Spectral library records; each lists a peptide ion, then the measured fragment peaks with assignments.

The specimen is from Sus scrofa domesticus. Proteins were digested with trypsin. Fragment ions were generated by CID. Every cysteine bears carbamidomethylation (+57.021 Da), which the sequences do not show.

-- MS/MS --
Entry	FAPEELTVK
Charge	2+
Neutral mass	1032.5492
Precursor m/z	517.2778
#m/z;height;Ion
70.0638;186;imm(P)
72.0797;40;imm(V)
74.0574;18;
84.0793;62;imm(K-NH3)
86.0951;36;imm(L/I)
102.0525;11;imm(E)
110.0714;13;
120.0784;457;imm(F)
127.0837;44;
129.0999;45;y1-H2O
130.0835;33;y1-NH3
141.0992;11;internal-AP-CO
143.1156;42;
147.1113;81;y1
155.0792;20;
169.0970;13;internal-AP
175.1154;12;
191.1156;239;a2
199.1045;35;internal-PE-CO
219.1099;107;b2
227.1005;46;internal-PE
246.1798;14;y2
347.2231;19;y3
356.1447;25;internal-PEE
399.2182;43;y7-H2O²⁺
408.2263;1000;y7²⁺
432.2332;14;
437.7299;11;
443.7405;28;y8²⁺
460.3089;27;y4
469.2229;16;internal-PEEL
470.2324;12;
471.2276;12;
552.2658;22;
570.2732;17;internal-PEELT
589.3506;87;y5
651.3318;13;
712.4191;10;
718.3901;60;y6
797.4286;10;y7-H2O
815.4462;312;y7
862.4613;18;
886.5174;47;
892.4694;23;
1099.0474;21;
Assignment confidence: confident, 99%